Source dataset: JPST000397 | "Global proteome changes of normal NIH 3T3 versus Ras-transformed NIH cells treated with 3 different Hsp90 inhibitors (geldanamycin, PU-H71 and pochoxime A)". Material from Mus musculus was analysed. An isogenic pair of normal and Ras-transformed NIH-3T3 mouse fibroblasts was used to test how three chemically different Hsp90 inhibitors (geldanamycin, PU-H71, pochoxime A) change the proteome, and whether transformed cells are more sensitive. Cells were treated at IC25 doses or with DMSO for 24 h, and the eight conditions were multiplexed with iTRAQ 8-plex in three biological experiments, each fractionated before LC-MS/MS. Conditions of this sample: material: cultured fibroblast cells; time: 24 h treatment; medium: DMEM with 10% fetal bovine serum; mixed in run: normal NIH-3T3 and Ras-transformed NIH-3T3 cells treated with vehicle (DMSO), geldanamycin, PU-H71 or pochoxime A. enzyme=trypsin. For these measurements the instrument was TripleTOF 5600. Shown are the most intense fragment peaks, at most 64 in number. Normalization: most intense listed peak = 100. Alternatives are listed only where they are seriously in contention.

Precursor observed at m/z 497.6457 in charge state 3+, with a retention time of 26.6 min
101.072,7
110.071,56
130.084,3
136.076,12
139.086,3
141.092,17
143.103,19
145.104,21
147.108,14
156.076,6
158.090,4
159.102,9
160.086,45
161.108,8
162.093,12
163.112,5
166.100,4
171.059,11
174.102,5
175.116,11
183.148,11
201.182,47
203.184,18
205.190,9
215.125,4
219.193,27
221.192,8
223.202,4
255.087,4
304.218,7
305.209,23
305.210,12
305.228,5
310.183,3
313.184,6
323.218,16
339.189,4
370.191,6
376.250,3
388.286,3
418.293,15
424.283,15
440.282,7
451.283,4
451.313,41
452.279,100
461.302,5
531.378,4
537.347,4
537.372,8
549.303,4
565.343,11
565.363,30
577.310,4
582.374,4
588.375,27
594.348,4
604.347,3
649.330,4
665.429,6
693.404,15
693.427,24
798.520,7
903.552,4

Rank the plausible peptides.
(+304.21)-FLQPIHK(+304.21)
Chance of being right: 95%
Other possibilities: none

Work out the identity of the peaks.
imm(Q) at 101.072 | imm(H) at 110.071 | intact tag at 305.210 | a1 at 424.283 | y1 at 451.313 | b1 at 452.279 | a2 at 537.372 | b2 at 565.363 | y2 at 588.375 | a3 at 665.429 | b3 at 693.427 | y4 at 798.520 | b5 at 903.552

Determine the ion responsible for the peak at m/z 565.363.
Ion: b2. m/z: 565.363. Corresponds to the first 2 residues (FL), charge 1+.

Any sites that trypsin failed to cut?
Count: 0.